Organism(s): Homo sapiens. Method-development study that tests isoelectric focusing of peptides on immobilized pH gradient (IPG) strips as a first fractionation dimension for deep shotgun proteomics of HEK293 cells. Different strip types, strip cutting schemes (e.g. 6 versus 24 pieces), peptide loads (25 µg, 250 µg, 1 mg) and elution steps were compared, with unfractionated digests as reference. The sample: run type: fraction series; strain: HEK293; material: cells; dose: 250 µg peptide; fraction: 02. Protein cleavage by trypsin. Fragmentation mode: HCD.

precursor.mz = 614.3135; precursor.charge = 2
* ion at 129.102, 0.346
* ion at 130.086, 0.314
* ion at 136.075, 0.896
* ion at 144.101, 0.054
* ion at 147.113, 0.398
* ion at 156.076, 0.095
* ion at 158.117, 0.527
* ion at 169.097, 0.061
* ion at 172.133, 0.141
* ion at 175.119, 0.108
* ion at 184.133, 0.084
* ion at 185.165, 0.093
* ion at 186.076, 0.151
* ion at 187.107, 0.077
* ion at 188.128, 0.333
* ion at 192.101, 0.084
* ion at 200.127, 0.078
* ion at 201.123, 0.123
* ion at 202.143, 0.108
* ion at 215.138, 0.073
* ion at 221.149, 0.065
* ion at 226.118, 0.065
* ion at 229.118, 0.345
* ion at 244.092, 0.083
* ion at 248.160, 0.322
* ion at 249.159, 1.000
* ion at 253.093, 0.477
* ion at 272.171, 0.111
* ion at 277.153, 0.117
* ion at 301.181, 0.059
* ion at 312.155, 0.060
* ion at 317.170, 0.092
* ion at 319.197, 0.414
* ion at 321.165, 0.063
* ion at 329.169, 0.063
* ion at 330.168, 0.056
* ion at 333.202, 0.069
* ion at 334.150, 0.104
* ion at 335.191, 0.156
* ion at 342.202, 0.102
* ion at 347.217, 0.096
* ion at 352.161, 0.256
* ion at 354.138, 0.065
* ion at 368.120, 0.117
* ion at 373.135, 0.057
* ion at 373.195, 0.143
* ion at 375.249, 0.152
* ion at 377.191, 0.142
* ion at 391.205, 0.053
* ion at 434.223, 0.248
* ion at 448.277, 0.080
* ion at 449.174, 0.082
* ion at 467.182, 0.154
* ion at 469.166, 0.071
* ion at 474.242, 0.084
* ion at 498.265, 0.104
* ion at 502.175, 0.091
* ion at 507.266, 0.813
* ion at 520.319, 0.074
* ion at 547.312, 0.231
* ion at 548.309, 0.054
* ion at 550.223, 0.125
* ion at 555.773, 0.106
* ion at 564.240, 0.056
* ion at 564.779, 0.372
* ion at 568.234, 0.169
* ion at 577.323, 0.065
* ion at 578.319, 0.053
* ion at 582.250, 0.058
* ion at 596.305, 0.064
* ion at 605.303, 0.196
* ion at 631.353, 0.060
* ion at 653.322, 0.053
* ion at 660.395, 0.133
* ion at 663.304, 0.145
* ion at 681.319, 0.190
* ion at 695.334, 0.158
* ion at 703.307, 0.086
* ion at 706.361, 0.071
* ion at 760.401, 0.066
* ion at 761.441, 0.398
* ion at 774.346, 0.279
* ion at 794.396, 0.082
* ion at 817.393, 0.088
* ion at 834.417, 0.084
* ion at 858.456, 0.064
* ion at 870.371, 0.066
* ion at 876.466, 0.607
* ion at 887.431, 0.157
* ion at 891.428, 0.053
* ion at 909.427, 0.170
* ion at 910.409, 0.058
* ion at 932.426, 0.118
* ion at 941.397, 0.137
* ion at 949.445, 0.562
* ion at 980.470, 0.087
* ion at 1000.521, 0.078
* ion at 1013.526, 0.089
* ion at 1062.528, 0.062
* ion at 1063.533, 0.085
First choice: VDHDTIIDATK (prob. 99%)
PTMs: none; Calculated mass: 1226.6143 Da; Cleavages seen: 10 of 10; Precursor neutral mass: 1226.612 Da; Residues the ladder does not order: none
Labelled peaks: 147.113 (y1) | 248.160 (y2) | 319.197 (y3) | 434.223 (y4) | 547.312 (y5) | 660.395 (y6) | 761.441 (y7) | 876.466 (y8) | 1013.526 (y9) | 507.266 (y9 2+) | 564.779 (y10 2+) | 352.161 (b3) | 467.182 (b4) | 568.234 (b5) | 681.319 (b6) | 794.396 (b7) | 909.427 (b8) | 980.470 (b9) | 129.102 (y1-H2O) | 130.086 (y1-NH3) | 858.456 (y8-H2O) | 498.265 (y9-H2O 2+) | 555.773 (y10-H2O 2+) | 334.150 (b3-H2O) | 449.174 (b4-H2O) | 550.223 (b5-H2O) | 663.304 (b6-H2O) | 891.428 (b8-H2O) | 187.107 (a2) | 653.322 (a6) | 605.303 (precursor-H2O 2+) | 312.155 (internal-DTI-H2O) | 330.168 (internal-DTI) | 342.202 (internal-IID) | 354.138 (internal-HDT) | 368.120 (internal-DHD) | 469.166 (internal-DHDT)